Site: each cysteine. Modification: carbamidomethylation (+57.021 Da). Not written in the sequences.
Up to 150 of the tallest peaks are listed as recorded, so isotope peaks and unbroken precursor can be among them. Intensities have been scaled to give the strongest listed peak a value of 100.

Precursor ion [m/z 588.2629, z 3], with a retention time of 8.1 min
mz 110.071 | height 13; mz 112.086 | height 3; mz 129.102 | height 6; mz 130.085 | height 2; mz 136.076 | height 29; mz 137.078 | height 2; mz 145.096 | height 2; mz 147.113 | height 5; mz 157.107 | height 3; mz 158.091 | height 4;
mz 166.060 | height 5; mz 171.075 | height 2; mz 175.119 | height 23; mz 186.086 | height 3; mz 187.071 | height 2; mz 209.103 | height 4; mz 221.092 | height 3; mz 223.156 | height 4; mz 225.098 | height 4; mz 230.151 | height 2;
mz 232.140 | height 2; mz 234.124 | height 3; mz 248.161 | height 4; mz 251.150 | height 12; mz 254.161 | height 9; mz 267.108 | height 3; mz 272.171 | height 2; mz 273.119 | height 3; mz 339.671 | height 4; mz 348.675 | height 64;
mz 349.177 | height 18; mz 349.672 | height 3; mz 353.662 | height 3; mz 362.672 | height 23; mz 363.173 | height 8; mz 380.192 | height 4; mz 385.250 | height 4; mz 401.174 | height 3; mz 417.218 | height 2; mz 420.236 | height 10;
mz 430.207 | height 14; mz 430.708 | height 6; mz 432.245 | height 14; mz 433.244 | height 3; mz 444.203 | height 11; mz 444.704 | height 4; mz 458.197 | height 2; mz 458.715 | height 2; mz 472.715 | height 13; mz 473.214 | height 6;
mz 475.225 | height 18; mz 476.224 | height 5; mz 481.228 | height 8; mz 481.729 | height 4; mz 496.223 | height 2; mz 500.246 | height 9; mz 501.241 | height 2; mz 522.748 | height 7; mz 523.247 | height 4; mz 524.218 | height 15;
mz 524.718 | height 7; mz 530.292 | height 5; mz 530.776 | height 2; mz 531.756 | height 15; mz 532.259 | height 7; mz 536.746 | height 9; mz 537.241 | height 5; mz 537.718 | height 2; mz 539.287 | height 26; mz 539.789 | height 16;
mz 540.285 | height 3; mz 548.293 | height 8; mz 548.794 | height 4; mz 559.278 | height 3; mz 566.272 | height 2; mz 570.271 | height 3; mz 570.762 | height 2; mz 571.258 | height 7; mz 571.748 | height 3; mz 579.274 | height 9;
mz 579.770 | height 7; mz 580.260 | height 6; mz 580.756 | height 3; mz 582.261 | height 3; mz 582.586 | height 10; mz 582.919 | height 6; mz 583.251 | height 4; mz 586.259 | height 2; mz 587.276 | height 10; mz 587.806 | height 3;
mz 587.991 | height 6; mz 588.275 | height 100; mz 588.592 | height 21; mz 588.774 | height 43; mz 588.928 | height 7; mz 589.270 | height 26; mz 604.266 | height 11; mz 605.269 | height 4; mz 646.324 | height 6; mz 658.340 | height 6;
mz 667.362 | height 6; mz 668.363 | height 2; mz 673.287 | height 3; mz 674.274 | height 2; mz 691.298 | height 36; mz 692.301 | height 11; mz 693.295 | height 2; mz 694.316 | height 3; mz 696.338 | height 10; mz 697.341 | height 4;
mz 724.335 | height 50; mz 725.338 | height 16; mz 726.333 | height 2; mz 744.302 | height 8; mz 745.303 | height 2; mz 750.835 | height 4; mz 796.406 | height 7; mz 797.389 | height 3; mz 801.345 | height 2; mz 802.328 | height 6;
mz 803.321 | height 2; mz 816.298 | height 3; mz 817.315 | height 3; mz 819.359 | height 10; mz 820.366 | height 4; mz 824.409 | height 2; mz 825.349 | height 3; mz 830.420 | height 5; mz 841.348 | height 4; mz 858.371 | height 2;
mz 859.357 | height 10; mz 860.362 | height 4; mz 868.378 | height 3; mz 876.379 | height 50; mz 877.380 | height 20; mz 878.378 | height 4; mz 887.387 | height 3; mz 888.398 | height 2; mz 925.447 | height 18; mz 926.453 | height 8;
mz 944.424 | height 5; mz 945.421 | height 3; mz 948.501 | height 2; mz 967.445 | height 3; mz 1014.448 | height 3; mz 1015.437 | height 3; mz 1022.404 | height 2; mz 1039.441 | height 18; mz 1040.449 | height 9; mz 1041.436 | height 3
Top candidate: LDRDSHYGQSEGQDR - 0.99
Chemical formula: C70H107N25O29
Calculated mass: 1761.7667 Da
Precursor mass error: +0.1 ppm
Taxon: Bos taurus
Ions assigned: y8 at 876.379 | b6 at 724.335 | y6 at 691.298 | immonium Y at 136.076 | y1 at 175.119 | b6(2+) at 362.672 | y8 M+1 at 877.380 | y9 at 1039.441 | y4 at 475.225 | b6 M+1 at 725.338 | immonium H at 110.071 | b8(2+) at 472.715 | y5 at 604.266 | y6 M+1 at 692.301 | b7(2+) at 444.203 | parent-NH3(3+) at 582.586 | y7 at 819.359 | y8-NH3 at 859.357 | a6 at 696.338 | y9 M+1 at 1040.449 | b9(2+) at 536.746 | b4 at 500.246 | b6(2+) M+1 at 363.173 | b10-H2O(2+) at 571.258 | b10(2+) at 580.260 | b8(2+) M+1 at 473.214 | parent-NH3(3+) M+1 at 582.919 | y7-NH3 at 802.328 | y4 M+1 at 476.224 | b8 at 944.424 | y8 M+2 at 878.378 | b7(2+) M+1 at 444.704 | y5 M+1 at 605.269 | parent-NH3(3+) M+2 at 583.251 | a6 M+1 at 697.341 | int(SH) at 225.098 | y8-NH3 M+1 at 860.362 | y7 M+1 at 820.366 | y1-NH3 at 158.091 | y3-NH3 at 401.174 | y1-H2O at 157.107 | int(YG) at 221.092 | y14(2+) at 825.349 | b10-NH3(2+) at 571.748 | b8 M+1 at 945.421 | immonium R-NH3 at 112.086 | int(GQ) at 186.086 | b12(2+) at 673.287 | y2-NH3 at 273.119 | parent-H2O(3+) at 582.261 | y7-H2O at 801.345 | immonium Y M+1 at 137.078 | y5-H2O at 586.259 | int(EG) at 187.071 | y8-H2O at 858.371 | y6-NH3 at 674.274 | y4-NH3 at 458.197 | int(RDSH) at 496.223

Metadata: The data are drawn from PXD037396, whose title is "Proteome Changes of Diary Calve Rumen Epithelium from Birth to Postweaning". Material from Bos taurus was analysed. Sample conditions: strain: Holstein; material: rumen epithelium. Proteins were digested with trypsin. Setup: Q Exactive HF, HCD.